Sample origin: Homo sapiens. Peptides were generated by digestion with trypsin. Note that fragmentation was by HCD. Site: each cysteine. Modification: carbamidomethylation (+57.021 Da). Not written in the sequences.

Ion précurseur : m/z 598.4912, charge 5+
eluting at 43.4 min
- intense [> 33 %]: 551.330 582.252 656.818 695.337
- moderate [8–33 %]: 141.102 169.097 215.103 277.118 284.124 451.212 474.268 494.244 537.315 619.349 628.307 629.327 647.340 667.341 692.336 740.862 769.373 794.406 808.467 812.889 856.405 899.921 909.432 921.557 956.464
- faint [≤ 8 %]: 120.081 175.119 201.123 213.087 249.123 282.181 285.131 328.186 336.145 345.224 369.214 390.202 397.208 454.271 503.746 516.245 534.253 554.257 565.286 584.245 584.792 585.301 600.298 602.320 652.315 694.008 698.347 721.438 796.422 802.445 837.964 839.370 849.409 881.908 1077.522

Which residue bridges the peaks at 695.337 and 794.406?
With a residue mass of 99.068, valine (V) matches the gap of 99.069.

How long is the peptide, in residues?
27 residues long.

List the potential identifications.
{"RYMMIVDPAISSSGPAGSYRPYDEGLR": "99%"}

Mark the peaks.
695.337 b5
656.818 y11^2
582.252 b4
899.921 y17^2
474.268 y4
909.432 b7
494.244 y13^3
692.336 y12^2
169.097 internal PA
284.124 internal DPA
740.862 y13^2
215.103 internal VD
794.406 b6
451.212 b3
769.373 y14^2
667.341 a5
141.102 internal PA-CO
856.405 y16^2
628.307 y10^2
812.889 y15^2
956.464 y18^2
694.008 y20^3
345.224 y3
282.181 internal PAI
369.214 internal PAIS
1077.522 b9
397.208 internal DPAI
554.257 a4
584.792 y9^2
849.409 y7
503.746 b8^2
175.119 y1
213.087 internal DP
201.123 internal IS
328.186 internal IVD